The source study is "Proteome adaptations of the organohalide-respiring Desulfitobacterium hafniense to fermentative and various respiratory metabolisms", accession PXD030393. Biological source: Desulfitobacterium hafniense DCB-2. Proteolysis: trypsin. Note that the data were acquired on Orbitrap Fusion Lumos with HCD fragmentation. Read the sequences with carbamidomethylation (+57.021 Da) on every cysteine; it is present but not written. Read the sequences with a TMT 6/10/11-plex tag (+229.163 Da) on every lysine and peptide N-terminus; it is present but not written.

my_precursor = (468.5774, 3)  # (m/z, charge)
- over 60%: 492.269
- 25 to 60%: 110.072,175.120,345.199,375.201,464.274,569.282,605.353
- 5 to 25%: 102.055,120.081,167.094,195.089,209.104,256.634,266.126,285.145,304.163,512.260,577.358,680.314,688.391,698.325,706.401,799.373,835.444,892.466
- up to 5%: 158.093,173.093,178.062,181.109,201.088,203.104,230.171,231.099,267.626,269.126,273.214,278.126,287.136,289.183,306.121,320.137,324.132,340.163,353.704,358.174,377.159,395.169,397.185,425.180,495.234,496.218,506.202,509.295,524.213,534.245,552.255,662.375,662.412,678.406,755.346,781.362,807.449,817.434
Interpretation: DFITEGHAER (confidence 0.99)
Chemical formula: C58[13C]4H95N16[15N]O20; Calculated mass: 1402.7044 Da; Error: +4.3 ppm; Explained intensity: 92%; Protein's organism: Desulfitobacterium hafniense
Ions assigned:
102.055	imm. E
110.072	imm. H
120.081	imm. F
158.093	y1-NH3+
167.094	internal-GH-CO
173.093	internal-AE-CO
175.120	y1+
181.109	internal-HA-CO
195.089	internal-GH
201.088	internal-AE
203.104	internal-TE-CO
209.104	internal-HA
230.171	cleaved tag
231.099	internal-TE
256.634	y4++
266.126	internal-GHA
285.145	y5++
287.136	y2-NH3+
304.163	y2+
306.121	internal-EGH-H2O
324.132	internal-EGH
345.199	b1+
358.174	y3-NH3+
375.201	y3+
395.169	internal-EGHA
425.180	internal-TEGH
464.274	a2+
492.269	b2+
495.234	y4-NH3+
512.260	y4+
552.255	y5-NH3+
569.282	y5+
577.358	a3+
605.353	b3+
678.406	a4+
680.314	y6-H2O+
688.391	b4-H2O+
698.325	y6+
706.401	b4+
781.362	y7-H2O+
799.373	y7+
807.449	a5+
817.434	b5-H2O+
835.444	b5+
892.466	b6+